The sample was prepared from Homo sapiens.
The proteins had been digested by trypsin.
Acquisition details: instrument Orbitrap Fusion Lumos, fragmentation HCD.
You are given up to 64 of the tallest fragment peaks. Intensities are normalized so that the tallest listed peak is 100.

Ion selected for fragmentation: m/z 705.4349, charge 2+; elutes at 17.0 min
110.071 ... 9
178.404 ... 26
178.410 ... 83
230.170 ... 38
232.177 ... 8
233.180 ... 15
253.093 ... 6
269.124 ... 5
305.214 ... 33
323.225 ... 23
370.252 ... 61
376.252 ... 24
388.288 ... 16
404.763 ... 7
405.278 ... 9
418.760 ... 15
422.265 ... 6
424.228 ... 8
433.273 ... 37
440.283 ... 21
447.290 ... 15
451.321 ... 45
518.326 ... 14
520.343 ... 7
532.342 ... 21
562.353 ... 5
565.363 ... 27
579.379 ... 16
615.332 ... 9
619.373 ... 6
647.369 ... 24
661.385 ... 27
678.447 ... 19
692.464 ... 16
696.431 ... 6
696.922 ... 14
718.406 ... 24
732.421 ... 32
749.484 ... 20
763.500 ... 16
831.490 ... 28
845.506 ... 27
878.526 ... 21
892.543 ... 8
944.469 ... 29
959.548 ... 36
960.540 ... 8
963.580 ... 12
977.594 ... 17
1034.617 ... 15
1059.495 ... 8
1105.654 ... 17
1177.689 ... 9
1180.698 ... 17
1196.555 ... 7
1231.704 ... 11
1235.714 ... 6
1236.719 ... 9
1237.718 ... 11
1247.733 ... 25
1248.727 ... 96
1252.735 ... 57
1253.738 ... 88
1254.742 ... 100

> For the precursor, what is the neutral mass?
Multiplying (m/z − 1.00728) by 2 gives a neutral mass of 1408.855 Da.

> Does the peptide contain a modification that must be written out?
Yes. What should be reported: a TMTpro tag on the N-terminus and a TMTpro tag on K7.

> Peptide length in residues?
A total of 7 residues.

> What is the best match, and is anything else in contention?
(tmtpro)-QVEALNK(tmtpro)
How sure: near certain

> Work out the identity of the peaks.
451.321,y(1)
433.273,b(1)
959.548,b(6)
305.214,cleaved tag
732.421,b(4)
661.385,b(3)
845.506,b(5)
565.363,y(2)
878.526,y(5)
532.342,b(2)
749.484,y(4)
678.447,y(3)
977.594,y(6)
696.922,precursor-NH3^2
405.278,a(1)
696.431,precursor-H2O^2

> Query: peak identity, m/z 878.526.
The peak at m/z 878.526 is assigned to y(5), which represents the last 5 residues (EALNK), charge 1+.

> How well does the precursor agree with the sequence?
The calculated m/z comes out at 705.4340, for an error of +1.2 ppm.